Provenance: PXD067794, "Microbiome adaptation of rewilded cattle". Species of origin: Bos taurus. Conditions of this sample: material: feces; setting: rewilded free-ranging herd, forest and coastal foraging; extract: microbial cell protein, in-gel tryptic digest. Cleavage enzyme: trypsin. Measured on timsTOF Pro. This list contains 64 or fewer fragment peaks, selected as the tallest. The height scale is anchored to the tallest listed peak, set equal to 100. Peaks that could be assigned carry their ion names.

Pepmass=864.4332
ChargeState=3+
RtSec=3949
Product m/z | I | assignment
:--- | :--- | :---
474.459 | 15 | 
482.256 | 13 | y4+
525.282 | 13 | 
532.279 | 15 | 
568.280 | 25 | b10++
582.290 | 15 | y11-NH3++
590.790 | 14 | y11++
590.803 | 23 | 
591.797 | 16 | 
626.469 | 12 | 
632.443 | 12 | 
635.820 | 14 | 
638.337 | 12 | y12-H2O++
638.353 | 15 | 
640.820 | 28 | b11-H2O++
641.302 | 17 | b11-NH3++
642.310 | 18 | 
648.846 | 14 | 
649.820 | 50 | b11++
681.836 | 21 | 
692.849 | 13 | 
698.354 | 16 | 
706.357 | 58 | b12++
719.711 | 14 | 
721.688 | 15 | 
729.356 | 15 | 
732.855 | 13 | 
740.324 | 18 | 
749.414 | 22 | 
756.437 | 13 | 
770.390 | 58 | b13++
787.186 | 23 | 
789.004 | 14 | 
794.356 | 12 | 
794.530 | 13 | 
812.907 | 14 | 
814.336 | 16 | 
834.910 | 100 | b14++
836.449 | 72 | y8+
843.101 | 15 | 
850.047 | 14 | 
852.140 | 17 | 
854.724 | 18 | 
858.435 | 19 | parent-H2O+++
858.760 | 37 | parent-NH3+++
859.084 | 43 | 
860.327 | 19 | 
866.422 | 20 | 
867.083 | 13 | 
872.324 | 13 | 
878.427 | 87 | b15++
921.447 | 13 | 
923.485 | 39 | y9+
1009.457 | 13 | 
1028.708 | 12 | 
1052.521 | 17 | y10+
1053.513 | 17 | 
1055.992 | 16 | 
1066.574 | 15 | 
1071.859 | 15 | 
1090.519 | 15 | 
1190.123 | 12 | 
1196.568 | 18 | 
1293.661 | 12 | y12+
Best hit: TIKDFESVNTYLQESPASVFTSK, probability 90%
Calculated monoisotopic mass: 2590.2803 Da
Mass error: -1.0 ppm
Matched intensity: 48%
Bond coverage: 7 of 22
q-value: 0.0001
Source protein: Arylamine N-acetyltransferase 1 (NAT1, Q1JPA6)
Species: Bos taurus
Observed mass: 2590.278 Da